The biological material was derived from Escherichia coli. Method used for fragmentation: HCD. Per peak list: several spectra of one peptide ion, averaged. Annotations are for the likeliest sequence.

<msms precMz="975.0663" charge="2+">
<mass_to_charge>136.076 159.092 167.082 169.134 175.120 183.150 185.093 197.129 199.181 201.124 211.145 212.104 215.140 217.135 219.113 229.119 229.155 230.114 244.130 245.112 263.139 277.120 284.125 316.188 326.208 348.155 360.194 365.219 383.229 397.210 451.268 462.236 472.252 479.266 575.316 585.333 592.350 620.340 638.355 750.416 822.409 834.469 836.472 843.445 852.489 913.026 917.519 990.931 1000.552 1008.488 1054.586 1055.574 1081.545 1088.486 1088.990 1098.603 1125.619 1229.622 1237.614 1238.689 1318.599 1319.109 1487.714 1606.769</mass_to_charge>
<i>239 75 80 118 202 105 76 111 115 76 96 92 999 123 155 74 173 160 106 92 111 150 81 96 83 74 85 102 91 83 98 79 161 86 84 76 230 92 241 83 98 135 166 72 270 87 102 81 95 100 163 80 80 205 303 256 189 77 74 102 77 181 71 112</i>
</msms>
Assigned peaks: y1 (175.120); a2 (199.181); y8 (917.519); y9 (1054.586); y9 isotope (1055.574); y10 (1125.619); y11 (1238.689)
Assignment: LILEELLAHNLSMLALR
Confidence: high
Other possibilities: -
Mods: none
Monoisotopic mass: 1948.1180 Da
Explained intensity: 11%
Bonds covered: 5 of 16
Protein match: ATP-dependent DNA helicase RecG (recG, P24230)
Protein positions: 224-240
Order not fixed by the main ion series: L1-L6, N10-L16